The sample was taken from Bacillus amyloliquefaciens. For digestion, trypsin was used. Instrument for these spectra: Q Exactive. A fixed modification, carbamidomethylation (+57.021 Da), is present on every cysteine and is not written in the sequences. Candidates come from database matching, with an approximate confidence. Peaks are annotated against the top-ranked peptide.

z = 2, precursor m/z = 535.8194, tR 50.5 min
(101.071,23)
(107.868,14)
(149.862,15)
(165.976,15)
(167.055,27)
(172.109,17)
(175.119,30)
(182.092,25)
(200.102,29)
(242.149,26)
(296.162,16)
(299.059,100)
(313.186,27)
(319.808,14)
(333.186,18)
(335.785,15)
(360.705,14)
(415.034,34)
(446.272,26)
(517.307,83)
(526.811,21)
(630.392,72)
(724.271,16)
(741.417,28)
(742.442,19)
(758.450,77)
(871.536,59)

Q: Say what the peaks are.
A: 175.12 -> y1; 333.19 -> y3; 446.27 -> y4; 517.31 -> y5; 630.39 -> y6; 758.45 -> y7; 871.54 -> y8; 200.10 -> b2; 313.19 -> b3; 741.42 -> y7-NH3; 182.09 -> b2-H2O; 296.16 -> b3-NH3; 101.07 -> a1; 172.11 -> a2; 526.81 -> precursor-H2O²⁺; 242.15 -> int. LQ

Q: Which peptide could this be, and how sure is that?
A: QALQLALSAR
Match probability: 0.99
Close rivals: n/a

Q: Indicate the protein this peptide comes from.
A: IseA-like DL-endopeptidase inhibitor (BKP66_15265, A0AAP7N8V9), residues 34 to 43 (shared; other genes: 1).

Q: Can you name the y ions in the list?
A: y1, y3, y4, y5, y6, y7 and y8.

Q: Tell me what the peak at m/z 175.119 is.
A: Assignment for m/z 175.119: y1, i.e. the last residue (R), charge 1+.